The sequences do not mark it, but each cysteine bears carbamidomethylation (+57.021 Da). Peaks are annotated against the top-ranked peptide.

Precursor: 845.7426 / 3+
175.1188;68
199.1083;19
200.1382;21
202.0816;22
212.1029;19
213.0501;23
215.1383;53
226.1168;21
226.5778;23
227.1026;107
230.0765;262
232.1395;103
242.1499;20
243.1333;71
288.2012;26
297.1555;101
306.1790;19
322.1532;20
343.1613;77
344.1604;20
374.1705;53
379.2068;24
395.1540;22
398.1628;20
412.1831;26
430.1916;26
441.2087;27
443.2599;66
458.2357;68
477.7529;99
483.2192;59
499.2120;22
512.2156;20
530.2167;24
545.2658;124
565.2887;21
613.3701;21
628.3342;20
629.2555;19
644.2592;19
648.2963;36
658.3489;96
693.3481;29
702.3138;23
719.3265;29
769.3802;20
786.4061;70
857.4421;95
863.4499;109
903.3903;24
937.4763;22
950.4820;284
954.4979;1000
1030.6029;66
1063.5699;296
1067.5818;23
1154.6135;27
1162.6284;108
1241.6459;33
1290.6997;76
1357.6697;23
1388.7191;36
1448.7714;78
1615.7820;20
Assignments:
175.12	y1 +R
232.14	y2 +G
458.24	y4 +PE
545.27	y5 +S
658.35	y6 +I
786.41	y7 +Q
857.44	y8 +A
954.50	y9 +P
477.75	y9++
1067.58	y10 +I
1154.61	y11 +S
1241.65	y12 +S
1388.72	y13 +F
230.08	b2 +DN
343.16	b3 +L
430.19	b4 +S
648.30	b6 +AF
441.21	y4-NH3
769.38	y7-NH3
937.48	y9-NH3
213.05	b2-NH3
412.18	b4-H2O
483.22	b5-H2O
702.31	b7-NH3
903.39	b9-NH3
202.08	a2
199.11	internal PE-CO
212.10	internal NP
227.10	internal PE
242.15	internal QI
297.16	internal PAQ
374.17	internal PEF
Putative IDs:
1. DNLSAFASNPEFSSIPAQISPEGR at M+1 90%
Molecular formula: C110H168N30O39; Calculated mass: 2533.2085 Da; Source protein: Talin-1 (TLN1, Q9Y490); Location: 1570-1593

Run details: In terms of species, the sample is from Homo sapiens. Conditions of this sample: clinical group: rheumatoid arthritis; material: CD8+ T cells; treatment: tocilizumab; time: 4 months; method: LC-MS/MS Q Exactive. The experiment used HCD for fragmentation.